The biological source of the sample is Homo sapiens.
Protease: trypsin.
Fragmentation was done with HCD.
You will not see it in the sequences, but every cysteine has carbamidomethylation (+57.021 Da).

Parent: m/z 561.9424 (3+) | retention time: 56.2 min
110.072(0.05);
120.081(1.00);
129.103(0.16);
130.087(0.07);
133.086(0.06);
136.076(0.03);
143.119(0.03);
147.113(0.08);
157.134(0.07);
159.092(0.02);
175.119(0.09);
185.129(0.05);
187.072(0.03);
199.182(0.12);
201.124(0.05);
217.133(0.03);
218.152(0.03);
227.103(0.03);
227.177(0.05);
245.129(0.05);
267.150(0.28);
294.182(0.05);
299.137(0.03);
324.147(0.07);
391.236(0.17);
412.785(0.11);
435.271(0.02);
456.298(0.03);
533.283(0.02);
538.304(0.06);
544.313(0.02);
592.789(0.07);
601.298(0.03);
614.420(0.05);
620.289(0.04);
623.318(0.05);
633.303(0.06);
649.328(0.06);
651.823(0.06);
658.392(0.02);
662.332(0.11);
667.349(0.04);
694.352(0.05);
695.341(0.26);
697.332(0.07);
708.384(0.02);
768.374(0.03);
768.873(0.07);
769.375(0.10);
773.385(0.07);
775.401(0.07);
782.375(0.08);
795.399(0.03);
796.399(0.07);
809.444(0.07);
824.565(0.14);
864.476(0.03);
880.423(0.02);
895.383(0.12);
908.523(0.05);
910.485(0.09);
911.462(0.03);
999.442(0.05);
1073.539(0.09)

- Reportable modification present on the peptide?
  The answer is no.

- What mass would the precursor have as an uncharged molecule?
  Subtract 1.00728 from the m/z and multiply the result by 3: 1682.805 Da.

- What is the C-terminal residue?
  Residue: lysine (K).

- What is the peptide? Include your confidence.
  FFSTQYKDEFPFK - very high

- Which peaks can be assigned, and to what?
  120.08 -> imm(F) | 129.10 -> y1-H2O | 130.09 -> y1-NH3 | 136.08 -> imm(Y) | 147.11 -> y1 | 217.13 -> FP-CO internal | 245.13 -> FP internal | 267.15 -> a2 | 294.18 -> y2 | 391.24 -> y3 | 538.30 -> y4 | 592.79 -> y9-NH3(2+) | 601.30 -> y9(2+) | 651.82 -> y10(2+) | 667.35 -> y5 | 695.34 -> y11(2+) | 768.87 -> y12(2+) | 769.38 -> y12(2+)+i | 782.38 -> y6 | 1073.54 -> y8

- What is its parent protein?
  Stabilizer of axonemal microtubules 5 (SAXO5, Q8NA69), residues 446 to 458.

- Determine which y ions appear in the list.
  y1, y2, y3, y4, y5, y6, y8, y9, y10, y11 and y12.

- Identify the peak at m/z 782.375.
  m/z 782.375 represents y6, namely the last 6 residues (DEFPFK), charge 1+.